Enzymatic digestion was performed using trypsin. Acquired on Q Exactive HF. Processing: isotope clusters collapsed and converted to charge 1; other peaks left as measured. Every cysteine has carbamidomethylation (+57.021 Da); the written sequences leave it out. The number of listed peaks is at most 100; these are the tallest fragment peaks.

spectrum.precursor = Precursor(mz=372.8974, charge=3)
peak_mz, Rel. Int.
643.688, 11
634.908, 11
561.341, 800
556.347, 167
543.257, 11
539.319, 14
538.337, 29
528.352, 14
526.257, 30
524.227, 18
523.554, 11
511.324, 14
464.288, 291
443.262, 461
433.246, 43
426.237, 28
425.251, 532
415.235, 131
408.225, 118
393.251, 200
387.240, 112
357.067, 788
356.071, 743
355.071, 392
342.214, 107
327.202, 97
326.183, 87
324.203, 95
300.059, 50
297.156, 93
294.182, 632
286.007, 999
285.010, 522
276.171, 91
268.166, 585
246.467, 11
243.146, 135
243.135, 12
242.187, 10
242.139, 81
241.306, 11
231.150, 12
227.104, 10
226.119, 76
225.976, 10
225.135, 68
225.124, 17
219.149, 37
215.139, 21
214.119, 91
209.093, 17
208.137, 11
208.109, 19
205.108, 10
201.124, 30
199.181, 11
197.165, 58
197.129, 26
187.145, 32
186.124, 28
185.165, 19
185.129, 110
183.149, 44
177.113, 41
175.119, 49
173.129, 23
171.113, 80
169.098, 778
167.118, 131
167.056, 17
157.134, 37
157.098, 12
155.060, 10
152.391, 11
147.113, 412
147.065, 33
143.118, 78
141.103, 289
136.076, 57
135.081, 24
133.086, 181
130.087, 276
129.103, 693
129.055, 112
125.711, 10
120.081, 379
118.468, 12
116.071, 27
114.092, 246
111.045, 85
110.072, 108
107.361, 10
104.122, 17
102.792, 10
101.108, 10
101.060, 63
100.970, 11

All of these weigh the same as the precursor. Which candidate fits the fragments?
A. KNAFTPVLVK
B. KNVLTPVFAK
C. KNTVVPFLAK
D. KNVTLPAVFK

KNVTLPAVFK, listed as D.

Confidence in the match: 0.99
Marked peaks:
561.34: y(5)+
129.10: y(1)-H2O+
294.18: y(2)+
268.17: internal PAV
425.25: b(4)-H2O+
443.26: b(4)+
147.11: y(1)+
120.08: imm. F
464.29: y(4)+
130.09: y(1)-NH3+
393.25: y(3)+
556.35: b(5)+
243.15: b(2)+
415.24: internal PAVF
342.21: b(3)+
327.20: b(6)++
324.20: b(3)-H2O+
276.17: y(2)-H2O+
226.12: b(2)-NH3+
225.14: b(2)-H2O+
538.34: b(5)-H2O+
426.24: b(4)-NH3+
197.13: y(3)++
528.35: a(5)+
539.32: b(5)-NH3+
101.11: a(1)+